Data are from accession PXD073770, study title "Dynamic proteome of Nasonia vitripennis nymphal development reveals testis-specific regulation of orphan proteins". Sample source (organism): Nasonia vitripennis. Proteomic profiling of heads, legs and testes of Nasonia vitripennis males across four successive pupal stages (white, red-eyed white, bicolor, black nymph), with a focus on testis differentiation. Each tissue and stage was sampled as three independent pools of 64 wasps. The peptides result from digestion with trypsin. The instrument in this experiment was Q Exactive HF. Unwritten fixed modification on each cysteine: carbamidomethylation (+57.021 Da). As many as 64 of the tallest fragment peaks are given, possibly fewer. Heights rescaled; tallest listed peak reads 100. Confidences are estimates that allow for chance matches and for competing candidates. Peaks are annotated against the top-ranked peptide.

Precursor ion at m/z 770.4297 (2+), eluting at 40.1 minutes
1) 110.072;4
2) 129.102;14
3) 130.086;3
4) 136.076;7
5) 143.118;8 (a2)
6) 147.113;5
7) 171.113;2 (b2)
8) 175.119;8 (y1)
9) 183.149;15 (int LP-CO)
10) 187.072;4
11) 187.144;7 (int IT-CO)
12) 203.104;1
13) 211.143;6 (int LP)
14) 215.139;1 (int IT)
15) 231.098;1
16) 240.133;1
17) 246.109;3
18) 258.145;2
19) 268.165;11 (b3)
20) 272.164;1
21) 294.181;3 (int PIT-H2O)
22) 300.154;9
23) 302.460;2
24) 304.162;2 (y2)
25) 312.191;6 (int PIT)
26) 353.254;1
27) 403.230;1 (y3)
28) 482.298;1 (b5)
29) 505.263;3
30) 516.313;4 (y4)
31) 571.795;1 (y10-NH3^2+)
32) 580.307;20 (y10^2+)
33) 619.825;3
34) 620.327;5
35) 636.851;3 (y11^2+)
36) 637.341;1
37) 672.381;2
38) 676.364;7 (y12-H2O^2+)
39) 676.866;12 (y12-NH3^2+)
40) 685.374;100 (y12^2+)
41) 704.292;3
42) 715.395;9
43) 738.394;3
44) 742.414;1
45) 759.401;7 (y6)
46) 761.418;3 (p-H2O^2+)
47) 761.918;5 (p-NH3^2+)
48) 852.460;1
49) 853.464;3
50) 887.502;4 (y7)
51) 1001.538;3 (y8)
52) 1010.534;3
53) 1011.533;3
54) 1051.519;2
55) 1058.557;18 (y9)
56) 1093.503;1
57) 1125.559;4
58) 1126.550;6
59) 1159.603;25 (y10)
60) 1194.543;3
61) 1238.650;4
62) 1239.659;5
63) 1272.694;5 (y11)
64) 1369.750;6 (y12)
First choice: GLPITGNKNELVER - 99%
Modified residues: none | Formula: C66H114N20O22 | Calculated monoisotopic mass: 1538.8417 Da | Backbone bonds with an ion: 11 of 13 | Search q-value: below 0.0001 | Source protein: SAP domain-containing protein (100114158, A0A7M7G652) | Taxon: Nasonia vitripennis | Observed mass: 1538.845 Da | Order not fixed by the main ion series: G1-L2, N9-E10